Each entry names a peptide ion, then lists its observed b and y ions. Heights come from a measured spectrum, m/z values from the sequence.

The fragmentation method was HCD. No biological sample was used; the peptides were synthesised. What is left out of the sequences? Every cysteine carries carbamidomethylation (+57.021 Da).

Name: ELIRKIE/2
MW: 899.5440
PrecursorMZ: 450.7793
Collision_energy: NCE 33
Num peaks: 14
148.060 54 y1
243.134 15 b2
261.145 15 y2
320.711 4 b5²⁺
329.716 11 y5²⁺
377.253 38 b6²⁺
386.258 35 y6²⁺
389.239 9 y3
512.319 11 b4
545.341 37 y4
640.414 77 b5
658.425 100 y5
753.498 18 b6
771.509 21 y6

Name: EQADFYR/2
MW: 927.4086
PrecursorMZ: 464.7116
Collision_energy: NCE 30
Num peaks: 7
175.119 25 y1
258.108 6 b2
338.182 37 y2
485.251 69 y3
600.278 57 y4
671.315 100 y5
799.373 3 y6

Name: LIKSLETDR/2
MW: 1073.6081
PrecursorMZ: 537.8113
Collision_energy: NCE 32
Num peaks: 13
175.119 18 y1
227.175 9 b2
290.146 1 y2
355.270 1 b3
391.194 8 y3
424.727 79 y7²⁺
442.302 5 b4
481.269 14 y8²⁺
520.236 13 y4
633.320 23 y5
720.352 100 y6
848.447 78 y7
961.531 5 y8

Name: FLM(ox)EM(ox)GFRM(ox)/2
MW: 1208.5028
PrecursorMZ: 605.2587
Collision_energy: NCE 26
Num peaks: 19
166.053 19 y1
261.160 38 b2
322.154 19 y2
401.665 2 y6²⁺
408.195 27 b3
469.223 6 y3
475.182 86 y7²⁺
522.736 12 b8²⁺
526.244 40 y4
531.724 46 y8²⁺
537.238 10 b4
673.280 29 y5
684.273 8 b5
741.295 2 b6
802.322 73 y6
888.363 6 b7
949.358 100 y7
1044.464 12 b8
1062.442 5 y8

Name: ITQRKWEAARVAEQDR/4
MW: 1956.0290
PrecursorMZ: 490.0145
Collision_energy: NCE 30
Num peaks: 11
175.119 5 y1
215.139 2 b2
407.240 2 b6²⁺
508.268 9 y9²⁺
538.953 2 y13³⁺
572.789 11 y10²⁺
581.640 33 y14³⁺
594.980 3 b15³⁺
615.322 100 y15³⁺
627.394 2 b5
665.829 4 y11²⁺

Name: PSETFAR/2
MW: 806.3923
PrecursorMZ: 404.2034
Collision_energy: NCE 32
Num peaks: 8
175.119 19 y1
185.092 12 b2
246.156 3 y2
314.135 2 b3
393.224 8 y3
494.272 25 y4
623.315 28 y5
710.347 100 y6

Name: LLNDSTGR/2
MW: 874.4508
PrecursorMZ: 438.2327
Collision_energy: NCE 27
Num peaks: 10
227.175 18 b2
232.140 1 y2
325.149 1 y6²⁺
333.188 3 y3
341.218 2 b3
381.691 3 y7²⁺
420.220 14 y4
535.247 14 y5
649.290 100 y6
762.374 15 y7

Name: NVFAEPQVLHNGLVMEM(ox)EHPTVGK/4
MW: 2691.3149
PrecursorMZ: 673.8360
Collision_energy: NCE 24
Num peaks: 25
147.113 4 y1
204.134 3 y2
214.119 33 b2
361.187 13 b3
432.224 4 b4
501.303 9 y5
561.267 3 b5
587.765 4 y10²⁺
636.322 1 y17³⁺
637.299 3 y11²⁺
711.359 65 y19³⁺
754.373 10 y20³⁺
767.405 1 y7
778.052 35 y21³⁺
779.374 3 y14²⁺
827.075 100 y22³⁺
830.403 3 b22³⁺
847.903 6 y15²⁺
904.445 7 y16²⁺
914.440 3 y8
953.979 6 y17²⁺
1043.483 1 y9
1066.535 22 y19²⁺
1166.575 1 y21²⁺
1174.523 3 y10